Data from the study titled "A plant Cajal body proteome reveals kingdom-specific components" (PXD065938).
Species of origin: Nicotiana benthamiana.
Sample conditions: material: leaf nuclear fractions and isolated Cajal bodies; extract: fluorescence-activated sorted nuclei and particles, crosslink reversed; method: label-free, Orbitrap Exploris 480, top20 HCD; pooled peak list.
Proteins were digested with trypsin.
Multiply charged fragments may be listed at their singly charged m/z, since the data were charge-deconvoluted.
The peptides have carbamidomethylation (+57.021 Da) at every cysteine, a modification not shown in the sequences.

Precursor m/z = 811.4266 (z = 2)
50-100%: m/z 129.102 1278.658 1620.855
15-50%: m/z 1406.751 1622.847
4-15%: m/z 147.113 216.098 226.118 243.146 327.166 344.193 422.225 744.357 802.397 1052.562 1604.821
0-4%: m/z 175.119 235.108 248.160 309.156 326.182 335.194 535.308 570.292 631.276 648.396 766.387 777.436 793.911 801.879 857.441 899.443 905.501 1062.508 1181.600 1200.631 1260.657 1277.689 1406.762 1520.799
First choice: TNKPQ(+0.98)FQEIISSTK [secure, 99%]
Monoisotopic mass: 1620.8359 Da
Precursor error: +1.7 ppm
Explained intensity: 65%
Backbone bonds with an ion: 13 of 13
Assigned peaks:
129.102  y1-H2O
147.113  y1
216.098  b2
243.146  NK internal
248.160  y2
326.182  b3-H2O
327.166  b3-NH3
335.194  y3
344.193  b3
422.225  y4
535.308  y5
570.292  b5
631.276  PQ(+0.98)FQE internal
648.396  y6
744.357  PQ(+0.98)FQEI internal
777.436  y7
905.501  y8
1052.562  y9
1181.600  y10
1200.631  b10
1260.657  y11-H2O
1278.658  y11
1406.751  y12
1520.799  y13